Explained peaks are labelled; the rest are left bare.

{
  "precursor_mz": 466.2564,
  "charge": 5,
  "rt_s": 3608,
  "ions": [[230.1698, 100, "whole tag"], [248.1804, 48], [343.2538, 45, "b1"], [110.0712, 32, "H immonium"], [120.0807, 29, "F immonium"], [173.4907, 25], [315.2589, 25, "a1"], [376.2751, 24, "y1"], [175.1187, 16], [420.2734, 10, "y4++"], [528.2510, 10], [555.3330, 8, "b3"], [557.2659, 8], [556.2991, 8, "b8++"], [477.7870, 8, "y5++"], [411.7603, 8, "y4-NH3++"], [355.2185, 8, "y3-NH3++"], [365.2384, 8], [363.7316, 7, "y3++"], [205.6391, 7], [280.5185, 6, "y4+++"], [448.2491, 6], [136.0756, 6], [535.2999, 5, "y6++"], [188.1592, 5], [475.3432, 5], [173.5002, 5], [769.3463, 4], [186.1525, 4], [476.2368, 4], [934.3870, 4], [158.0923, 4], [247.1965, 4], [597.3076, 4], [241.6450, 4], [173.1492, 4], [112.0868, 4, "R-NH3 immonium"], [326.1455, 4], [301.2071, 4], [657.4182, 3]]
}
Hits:
1) (+229.16)-IPDGERVDFDDIH(+57.02)RK(+229.16) (confidence 0.75)

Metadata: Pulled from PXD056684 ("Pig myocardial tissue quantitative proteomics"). The biological source of the sample is Sus scrofa domesticus. Sample details: strain: Large White; material: myocardial tissue. The peptides result from digestion with trypsin. Fragmentation by HCD; spectra measured on Orbitrap Fusion.